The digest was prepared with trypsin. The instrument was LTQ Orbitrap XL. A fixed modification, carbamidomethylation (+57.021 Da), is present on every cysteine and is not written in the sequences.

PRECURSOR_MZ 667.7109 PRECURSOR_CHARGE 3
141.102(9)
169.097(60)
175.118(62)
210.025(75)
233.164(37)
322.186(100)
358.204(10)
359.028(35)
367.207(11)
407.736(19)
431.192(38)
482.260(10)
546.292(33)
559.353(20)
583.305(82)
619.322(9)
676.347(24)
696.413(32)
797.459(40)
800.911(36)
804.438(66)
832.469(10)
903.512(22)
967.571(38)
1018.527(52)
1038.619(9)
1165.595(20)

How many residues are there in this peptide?
Peptide length = 19 residues.

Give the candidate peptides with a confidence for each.
  HRGPVVSVMAGITHATLVR (confidence 99%)

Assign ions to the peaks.
* 175.118 = y1
* 797.459 = y7
* 967.571 = y9
* 546.292 = b11 2+
* 696.413 = y6
* 559.353 = y5
* 407.736 = b8-H2O 2+
* 367.207 = b7 2+
* 358.204 = b7-H2O 2+
* 482.260 = b9 2+
* 832.469 = b8

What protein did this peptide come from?
Pyrroline-5-carboxylate reductase (proC, Q88GE6), residues 85 to 103.

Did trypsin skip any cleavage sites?
1; cleavage was missed after R2.

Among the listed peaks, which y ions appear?
y1, y5, y6, y7 and y9.

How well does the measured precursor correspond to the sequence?
Theoretical m/z 667.7107; mass error +0.3 ppm.